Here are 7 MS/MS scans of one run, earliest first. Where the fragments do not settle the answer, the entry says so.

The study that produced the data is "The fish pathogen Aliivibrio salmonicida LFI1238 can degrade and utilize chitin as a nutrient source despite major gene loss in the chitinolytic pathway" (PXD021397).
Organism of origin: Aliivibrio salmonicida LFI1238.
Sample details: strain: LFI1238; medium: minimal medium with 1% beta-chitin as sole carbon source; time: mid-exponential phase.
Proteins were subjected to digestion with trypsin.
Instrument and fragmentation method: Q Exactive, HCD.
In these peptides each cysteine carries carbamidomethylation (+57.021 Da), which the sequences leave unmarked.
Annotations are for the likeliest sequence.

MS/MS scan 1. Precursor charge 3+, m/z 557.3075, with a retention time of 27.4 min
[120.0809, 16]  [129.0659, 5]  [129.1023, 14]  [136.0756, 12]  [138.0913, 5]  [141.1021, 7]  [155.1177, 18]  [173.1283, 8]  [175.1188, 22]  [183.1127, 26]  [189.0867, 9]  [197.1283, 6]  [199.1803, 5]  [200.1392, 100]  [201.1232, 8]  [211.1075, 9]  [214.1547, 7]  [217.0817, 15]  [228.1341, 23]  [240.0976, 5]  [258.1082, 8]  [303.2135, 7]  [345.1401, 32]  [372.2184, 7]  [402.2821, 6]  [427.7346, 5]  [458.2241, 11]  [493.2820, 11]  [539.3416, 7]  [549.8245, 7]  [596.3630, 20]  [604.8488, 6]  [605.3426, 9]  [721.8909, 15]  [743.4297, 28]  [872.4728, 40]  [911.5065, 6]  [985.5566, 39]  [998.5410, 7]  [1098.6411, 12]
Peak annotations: 175.1188 [y1], 303.2135 [y2], 402.2821 [y3], 539.3416 [y4], 596.3630 [y5], 743.4297 [y6], 372.2184 [y6++], 872.4728 [y7], 985.5566 [y8], 493.2820 [y8++], 1098.6411 [y9], 549.8245 [y9++], 721.8909 [y12++], 228.1341 [b2], 427.7346 [y7-H2O++], 604.8488 [y10-H2O++], 605.3426 [y10-NH3++], 211.1075 [b2-NH3], 200.1392 [a2], 173.1283 [internal LS-CO], 183.1127 [internal LS-H2O], 189.0867 [internal SE-CO], 201.1232 [internal LS], 217.0817 [internal SE], 240.0976 [internal EQ-H2O], 258.1082 [internal EQ], 345.1401 [internal SEQ], 458.2241 [internal LSEQ], 120.0809 [imm(F)]
Top hit: NLSEQIIEFGHVKR, 99%
Modifications: none; Precursor mass error: +3.5 ppm; Explained intensity: 85%

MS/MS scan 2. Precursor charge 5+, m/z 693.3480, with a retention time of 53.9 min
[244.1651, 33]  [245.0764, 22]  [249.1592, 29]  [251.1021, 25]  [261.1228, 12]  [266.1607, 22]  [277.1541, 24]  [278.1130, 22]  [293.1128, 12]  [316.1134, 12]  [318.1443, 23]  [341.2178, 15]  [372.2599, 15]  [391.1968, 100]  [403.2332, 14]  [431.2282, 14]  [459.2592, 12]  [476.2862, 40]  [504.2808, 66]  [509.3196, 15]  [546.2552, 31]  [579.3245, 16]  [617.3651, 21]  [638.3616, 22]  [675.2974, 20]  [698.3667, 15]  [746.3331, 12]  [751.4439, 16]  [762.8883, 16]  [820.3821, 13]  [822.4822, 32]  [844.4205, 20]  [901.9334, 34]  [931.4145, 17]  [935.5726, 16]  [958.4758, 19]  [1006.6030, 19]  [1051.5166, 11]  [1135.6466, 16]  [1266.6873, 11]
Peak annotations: 244.1651 [y2], 372.2599 [y3], 509.3196 [y4], 638.3616 [y5], 751.4439 [y6], 822.4822 [y7], 935.5726 [y8], 1006.6030 [y9], 1135.6466 [y10], 1266.6873 [y11], 698.3667 [y12++], 762.8883 [y13++], 844.4205 [y14++], 901.9334 [y15++], 958.4758 [y16++], 277.1541 [b2], 391.1968 [b3], 504.2808 [b4], 617.3651 [b5], 403.2332 [y7-NH3++], 249.1592 [a2], 476.2862 [a4], 245.0764 [internal DE], 261.1228 [internal PY], 266.1607 [internal HK], 278.1130 [internal YN], 293.1128 [internal YE], 316.1134 [internal DEA], 318.1443 [internal PYG], 341.2178 [internal NII], 431.2282 [internal IPYG], 546.2552 [internal PYGID], 675.2974 [internal PYGIDE]
Top hit: LYNIIPYGIDEAGQIDYEEMEALAIEHKPK, 99%
Modifications: none; Precursor mass error: -0.8 ppm; Explained intensity: 88%

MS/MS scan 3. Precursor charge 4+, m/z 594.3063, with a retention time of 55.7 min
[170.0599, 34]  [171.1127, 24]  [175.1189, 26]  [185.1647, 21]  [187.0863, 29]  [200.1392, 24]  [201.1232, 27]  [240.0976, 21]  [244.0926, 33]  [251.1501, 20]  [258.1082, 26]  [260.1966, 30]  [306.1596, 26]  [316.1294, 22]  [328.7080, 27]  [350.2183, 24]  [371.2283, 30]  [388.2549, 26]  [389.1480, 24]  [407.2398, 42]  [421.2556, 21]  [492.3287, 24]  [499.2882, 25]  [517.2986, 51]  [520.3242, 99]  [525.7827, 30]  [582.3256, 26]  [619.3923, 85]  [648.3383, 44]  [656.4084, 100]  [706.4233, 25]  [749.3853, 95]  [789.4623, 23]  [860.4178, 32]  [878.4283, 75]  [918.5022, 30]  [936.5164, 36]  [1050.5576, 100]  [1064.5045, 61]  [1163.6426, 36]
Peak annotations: 260.1966 [y2], 388.2549 [y3], 517.2986 [y4], 648.3383 [y5], 749.3853 [y6], 878.4283 [y7], 1064.5045 [y8], 171.1127 [b2], 407.2398 [b4], 520.3242 [b5], 619.3923 [b6], 706.4233 [b7], 936.5164 [b9], 1050.5576 [b10], 525.7827 [b10++], 1163.6426 [b11], 582.3256 [b11++], 371.2283 [y3-NH3], 499.2882 [y4-H2O], 860.4178 [y7-H2O], 789.4623 [b8-H2O], 918.5022 [b9-H2O], 492.3287 [a5], 240.0976 [internal EQ-H2O], 244.0926 [internal EN], 251.1501 [internal HL], 258.1082 [internal EQ], 316.1294 [internal WE], 350.2183 [internal VHL], 389.1480 [internal MEQ], 421.2556 [internal AVHL]
Top hit: VAVHLVSTENLFWETMEQLK, 99%
Modifications: none; Precursor mass error: -3.3 ppm; Explained intensity: 80%

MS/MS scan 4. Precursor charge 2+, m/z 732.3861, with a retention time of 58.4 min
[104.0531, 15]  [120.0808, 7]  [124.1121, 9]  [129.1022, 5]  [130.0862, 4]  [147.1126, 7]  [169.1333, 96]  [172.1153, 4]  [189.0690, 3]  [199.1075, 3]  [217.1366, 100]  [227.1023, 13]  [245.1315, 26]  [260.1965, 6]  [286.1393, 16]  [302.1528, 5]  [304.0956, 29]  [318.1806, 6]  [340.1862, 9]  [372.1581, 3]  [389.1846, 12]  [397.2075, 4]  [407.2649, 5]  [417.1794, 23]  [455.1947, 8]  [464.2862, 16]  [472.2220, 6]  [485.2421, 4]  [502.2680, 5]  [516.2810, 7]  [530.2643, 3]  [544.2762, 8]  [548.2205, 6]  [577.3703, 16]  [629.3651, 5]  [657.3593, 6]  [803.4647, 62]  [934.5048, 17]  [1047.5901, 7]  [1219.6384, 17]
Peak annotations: 147.1126 [y1], 260.1965 [y2], 407.2649 [y3], 464.2862 [y4], 577.3703 [y5], 803.4647 [y7], 934.5048 [y8], 1047.5901 [y9], 1219.6384 [y11], 245.1315 [b2], 302.1528 [b3], 417.1794 [b4], 530.2643 [b5], 129.1022 [y1-H2O], 130.0862 [y1-NH3], 217.1366 [a2], 389.1846 [a4], 502.2680 [a5], 189.0690 [internal MG], 199.1075 [internal PE-CO], 227.1023 [internal PE], 286.1393 [internal GDL], 304.0956 [internal MGD], 318.1806 [internal LGF], 340.1862 [internal PEL], 397.2075 [internal PELG], 544.2762 [internal PELGF], 657.3593 [internal PELGFL], 104.0531 [imm(M)], 120.0808 [imm(F)]
Top hit: IMGDLMPELGFLK, 99%
Modifications: none; Precursor mass error: +0.9 ppm; Explained intensity: 75%

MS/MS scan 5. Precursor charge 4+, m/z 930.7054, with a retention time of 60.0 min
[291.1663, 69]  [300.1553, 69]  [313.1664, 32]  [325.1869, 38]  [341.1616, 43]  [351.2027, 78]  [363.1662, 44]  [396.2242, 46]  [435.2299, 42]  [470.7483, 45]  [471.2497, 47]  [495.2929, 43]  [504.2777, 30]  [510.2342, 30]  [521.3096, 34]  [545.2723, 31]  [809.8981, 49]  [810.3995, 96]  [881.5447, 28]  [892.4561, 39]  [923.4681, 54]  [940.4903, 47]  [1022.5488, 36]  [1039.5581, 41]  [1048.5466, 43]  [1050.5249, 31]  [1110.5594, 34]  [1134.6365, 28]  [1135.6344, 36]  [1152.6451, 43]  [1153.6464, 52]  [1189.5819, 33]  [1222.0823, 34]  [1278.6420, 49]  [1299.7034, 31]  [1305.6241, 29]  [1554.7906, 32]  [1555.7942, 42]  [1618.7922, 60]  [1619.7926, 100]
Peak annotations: 351.2027 [y3], 521.3096 [y5], 1305.6241 [y23++], 300.1553 [b3], 1110.5594 [b11], 1278.6420 [b13], 504.2777 [y5-NH3], 396.2242 [internal GPQL]
Top hit: GELFGPNGPQLPAPNMLM[Oxidation]MDRIPLM[Oxidation]SETEGLFGK, 20% or GELFGPNGPQLPAPNMLMM[Oxidation]DRIPLM[Oxidation]SETEGLFGK, 20% or GELFGPNGPQLPAPNMLM[Oxidation]M[Oxidation]DRIPLMSETEGLFGK, 15% or something else, 45%
Positional isomers that this scan does not fully resolve.

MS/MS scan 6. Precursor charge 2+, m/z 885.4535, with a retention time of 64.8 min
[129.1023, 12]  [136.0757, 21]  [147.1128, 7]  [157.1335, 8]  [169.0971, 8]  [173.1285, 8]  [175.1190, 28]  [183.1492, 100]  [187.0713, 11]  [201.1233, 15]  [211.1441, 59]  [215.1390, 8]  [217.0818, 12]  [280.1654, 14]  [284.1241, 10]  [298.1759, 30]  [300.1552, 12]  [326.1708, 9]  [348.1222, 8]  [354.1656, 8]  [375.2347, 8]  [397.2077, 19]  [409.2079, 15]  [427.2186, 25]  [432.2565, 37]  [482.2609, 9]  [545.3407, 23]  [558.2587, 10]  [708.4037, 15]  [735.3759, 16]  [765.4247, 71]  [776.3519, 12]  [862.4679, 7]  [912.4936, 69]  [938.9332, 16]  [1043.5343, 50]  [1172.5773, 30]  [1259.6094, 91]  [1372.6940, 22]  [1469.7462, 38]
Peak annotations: nothing assigned
Top hit: unidentified
Part of the spectrum fits: ADIPLSEMFGYIGSLR, 2+, precursor 884.95. Ions: 175.1190 [y1], 187.0713 [b2], 300.1552 [b3], 375.2347 [y3], 397.2077 [b4], 432.2565 [y4], 545.3407 [y5], 708.4037 [y6], 765.4247 [y7], 912.4936 [y8], 1043.5343 [y9], 1172.5773 [y10], 1259.6094 [y11], 1372.6940 [y12], 1469.7462 [y13]

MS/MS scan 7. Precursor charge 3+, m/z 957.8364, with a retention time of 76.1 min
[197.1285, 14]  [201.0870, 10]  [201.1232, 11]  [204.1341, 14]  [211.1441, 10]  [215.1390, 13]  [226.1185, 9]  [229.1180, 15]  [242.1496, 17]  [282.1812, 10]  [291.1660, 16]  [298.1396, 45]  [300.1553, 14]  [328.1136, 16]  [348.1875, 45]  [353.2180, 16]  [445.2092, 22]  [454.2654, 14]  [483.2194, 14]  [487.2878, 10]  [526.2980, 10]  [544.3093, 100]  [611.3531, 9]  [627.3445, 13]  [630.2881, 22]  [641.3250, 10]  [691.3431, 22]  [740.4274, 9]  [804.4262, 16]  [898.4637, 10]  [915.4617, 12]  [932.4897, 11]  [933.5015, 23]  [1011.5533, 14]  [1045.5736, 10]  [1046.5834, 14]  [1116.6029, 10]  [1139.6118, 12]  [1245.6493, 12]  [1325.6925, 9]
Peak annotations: nothing assigned
Top hit: unassigned